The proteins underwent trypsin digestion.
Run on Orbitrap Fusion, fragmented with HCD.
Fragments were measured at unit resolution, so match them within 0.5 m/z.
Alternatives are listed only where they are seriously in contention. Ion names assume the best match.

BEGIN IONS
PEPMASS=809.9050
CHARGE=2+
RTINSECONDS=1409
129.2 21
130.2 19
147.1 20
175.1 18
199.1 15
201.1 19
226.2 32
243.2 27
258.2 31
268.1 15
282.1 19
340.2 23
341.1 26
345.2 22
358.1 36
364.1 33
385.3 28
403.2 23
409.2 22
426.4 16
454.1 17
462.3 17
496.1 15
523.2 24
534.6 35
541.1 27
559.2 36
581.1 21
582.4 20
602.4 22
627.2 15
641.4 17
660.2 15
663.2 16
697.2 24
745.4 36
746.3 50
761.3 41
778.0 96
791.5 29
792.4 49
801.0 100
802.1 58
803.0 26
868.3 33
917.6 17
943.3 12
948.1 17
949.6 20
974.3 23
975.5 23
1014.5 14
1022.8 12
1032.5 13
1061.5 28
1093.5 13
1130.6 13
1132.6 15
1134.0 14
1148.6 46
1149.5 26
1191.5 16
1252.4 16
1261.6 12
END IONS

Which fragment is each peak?
- 801.0: p-H2O++
- 746.3: b7+
- 1148.6: y11+
- 358.1: b3+
- 226.2: b2-NH3+
- 258.2: y2-NH3+
- 1061.5: y10+
- 385.3: y3-H2O+
- 341.1: b3-NH3+
- 1149.5: y11+ iso1
- 340.2: b3-H2O+
- 403.2: y3+
- 602.4: y5+
- 147.1: y1+
- 454.1: b4-NH3+
- 1130.6: y11-H2O+
- 1261.6: y12+

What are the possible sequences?
QNDISSTASLAQQQK, near certain

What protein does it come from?
Anillin (anln, Q801E2), residues 411 to 425 (shared; other genes: 2).

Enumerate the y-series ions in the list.
y1, y3, y5, y10, y11 and y12.

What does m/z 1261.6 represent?
You are looking at y12+ at m/z 1261.6, which corresponds to the last 12 residues (ISSTASLAQQQK), charge 1+.